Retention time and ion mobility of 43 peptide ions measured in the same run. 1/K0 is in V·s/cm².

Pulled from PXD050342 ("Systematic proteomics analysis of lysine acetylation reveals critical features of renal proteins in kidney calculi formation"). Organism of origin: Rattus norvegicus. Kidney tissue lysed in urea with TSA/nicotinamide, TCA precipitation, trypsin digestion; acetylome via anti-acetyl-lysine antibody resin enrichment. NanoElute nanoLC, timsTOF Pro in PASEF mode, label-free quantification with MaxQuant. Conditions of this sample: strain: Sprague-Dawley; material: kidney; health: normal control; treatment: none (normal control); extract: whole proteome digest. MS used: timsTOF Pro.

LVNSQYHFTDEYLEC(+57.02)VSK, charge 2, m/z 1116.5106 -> 1/K0 1.274, RT 52.7 min
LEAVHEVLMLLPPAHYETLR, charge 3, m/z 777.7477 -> 1/K0 0.973, RT 77.5 min
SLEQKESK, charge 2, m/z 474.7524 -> 1/K0 0.840, RT 11.1 min
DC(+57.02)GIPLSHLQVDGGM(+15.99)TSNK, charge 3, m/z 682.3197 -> 1/K0 0.884, RT 44.5 min
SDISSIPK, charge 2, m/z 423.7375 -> 1/K0 0.784, RT 19.4 min
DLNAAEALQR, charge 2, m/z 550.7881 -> 1/K0 0.883, RT 32.3 min
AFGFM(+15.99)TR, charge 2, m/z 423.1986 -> 1/K0 0.789, RT 30.0 min
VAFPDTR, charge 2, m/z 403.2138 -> 1/K0 0.770, RT 22.3 min
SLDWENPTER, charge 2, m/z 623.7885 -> 1/K0 0.927, RT 36.9 min
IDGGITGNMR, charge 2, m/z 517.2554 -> 1/K0 0.863, RT 20.6 min
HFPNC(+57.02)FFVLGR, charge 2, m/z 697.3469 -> 1/K0 1.000, RT 65.0 min
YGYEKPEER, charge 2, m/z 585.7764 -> 1/K0 0.936, RT 8.5 min
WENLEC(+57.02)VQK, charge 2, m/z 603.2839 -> 1/K0 0.922, RT 29.1 min
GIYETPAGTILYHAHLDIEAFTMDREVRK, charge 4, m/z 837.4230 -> 1/K0 1.026, RT 77.9 min
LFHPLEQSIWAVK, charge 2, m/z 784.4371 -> 1/K0 1.071, RT 62.7 min
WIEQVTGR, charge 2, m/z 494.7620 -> 1/K0 0.823, RT 29.4 min
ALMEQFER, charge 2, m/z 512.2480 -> 1/K0 0.864, RT 34.5 min
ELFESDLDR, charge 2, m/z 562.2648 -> 1/K0 0.926, RT 39.9 min
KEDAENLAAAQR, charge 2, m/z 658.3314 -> 1/K0 0.949, RT 9.6 min
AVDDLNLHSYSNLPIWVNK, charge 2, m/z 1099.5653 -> 1/K0 1.278, RT 72.3 min
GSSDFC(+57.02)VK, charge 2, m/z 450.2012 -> 1/K0 0.801, RT 14.8 min
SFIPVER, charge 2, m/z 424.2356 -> 1/K0 0.801, RT 34.5 min
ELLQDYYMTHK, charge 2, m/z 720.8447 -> 1/K0 1.055, RT 39.5 min
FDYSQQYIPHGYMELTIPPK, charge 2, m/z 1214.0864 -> 1/K0 1.313, RT 72.0 min
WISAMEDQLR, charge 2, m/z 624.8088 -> 1/K0 0.942, RT 48.8 min
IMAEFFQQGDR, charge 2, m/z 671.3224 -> 1/K0 0.963, RT 51.0 min
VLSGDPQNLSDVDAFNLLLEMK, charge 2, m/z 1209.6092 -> 1/K0 1.307, RT 82.3 min
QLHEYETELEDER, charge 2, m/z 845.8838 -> 1/K0 1.099, RT 25.9 min
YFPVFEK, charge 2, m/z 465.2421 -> 1/K0 0.816, RT 49.1 min
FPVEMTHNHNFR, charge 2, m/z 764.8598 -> 1/K0 1.053, RT 24.3 min
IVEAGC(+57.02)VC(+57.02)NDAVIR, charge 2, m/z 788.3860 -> 1/K0 1.061, RT 34.9 min
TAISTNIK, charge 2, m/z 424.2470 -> 1/K0 0.784, RT 15.1 min
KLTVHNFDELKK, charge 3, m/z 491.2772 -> 1/K0 0.802, RT 18.8 min
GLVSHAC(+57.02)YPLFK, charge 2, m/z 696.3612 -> 1/K0 1.051, RT 44.7 min
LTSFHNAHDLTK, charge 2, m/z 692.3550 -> 1/K0 1.038, RT 13.1 min
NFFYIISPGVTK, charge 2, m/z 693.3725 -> 1/K0 1.008, RT 75.5 min
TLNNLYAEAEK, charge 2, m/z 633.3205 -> 1/K0 0.977, RT 31.9 min
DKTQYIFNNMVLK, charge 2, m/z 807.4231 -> 1/K0 1.104, RT 58.6 min
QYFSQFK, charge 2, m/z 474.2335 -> 1/K0 0.847, RT 30.8 min
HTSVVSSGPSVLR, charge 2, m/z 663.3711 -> 1/K0 0.976, RT 21.4 min
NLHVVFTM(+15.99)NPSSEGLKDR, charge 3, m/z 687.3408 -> 1/K0 0.946, RT 35.0 min
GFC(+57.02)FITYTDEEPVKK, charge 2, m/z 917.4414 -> 1/K0 1.173, RT 54.0 min
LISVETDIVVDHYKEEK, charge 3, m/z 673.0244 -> 1/K0 0.935, RT 46.2 min